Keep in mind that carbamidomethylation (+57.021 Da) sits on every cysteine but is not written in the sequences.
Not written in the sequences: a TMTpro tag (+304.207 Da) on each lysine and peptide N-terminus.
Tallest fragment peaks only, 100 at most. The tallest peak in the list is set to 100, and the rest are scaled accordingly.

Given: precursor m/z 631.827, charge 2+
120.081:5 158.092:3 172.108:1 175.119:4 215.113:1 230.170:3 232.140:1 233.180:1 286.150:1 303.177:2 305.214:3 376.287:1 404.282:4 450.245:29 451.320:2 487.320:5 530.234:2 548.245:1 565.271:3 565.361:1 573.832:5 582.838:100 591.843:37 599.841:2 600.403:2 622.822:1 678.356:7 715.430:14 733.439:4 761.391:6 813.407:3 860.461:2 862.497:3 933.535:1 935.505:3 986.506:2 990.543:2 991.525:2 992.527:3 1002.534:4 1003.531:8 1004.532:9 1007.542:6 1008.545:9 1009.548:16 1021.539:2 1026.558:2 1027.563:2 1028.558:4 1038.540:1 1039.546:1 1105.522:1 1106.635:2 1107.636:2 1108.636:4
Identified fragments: 120.081 (imm. F) | 158.092 (y1-NH3) | 175.119 (y1) | 215.113 (y2-NH3) | 232.140 (y2) | 286.150 (y3-NH3) | 303.177 (y3) | 305.214 (intact tag) | 376.287 (a1) | 404.282 (b1) | 450.245 (y4) | 487.320 (b2-H3PO4) | 548.245 (y5-NH3) | 565.271 (y5) | 582.838 (precursor-H3PO4++) | 600.403 (b3-H3PO4) | 622.822 (precursor-H2O++) | 678.356 (y6) | 715.430 (b4-H3PO4) | 761.391 (y7-H3PO4) | 813.407 (b4) | 862.497 (b5-H3PO4) | 933.535 (b6-H3PO4)
Shortlist: {"VT(ph)IDFAGR": "very high, 99%"}
Chemical formula: C47[13C]7H89N12[15N]2O18P
Theoretical neutral mass: 1261.6392 Da
Explained intensity: 59%
From protein: Activating signal cointegrator 1 (TRIP4, Q15650)
Location: 326-333
Protein's organism: Homo sapiens
Stretches of unproven order: none

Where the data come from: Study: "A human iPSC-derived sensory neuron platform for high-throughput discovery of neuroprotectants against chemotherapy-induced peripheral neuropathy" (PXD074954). Taxon: Homo sapiens. Digestion of the proteins employed trypsin. Acquired on Orbitrap Ascend with HCD.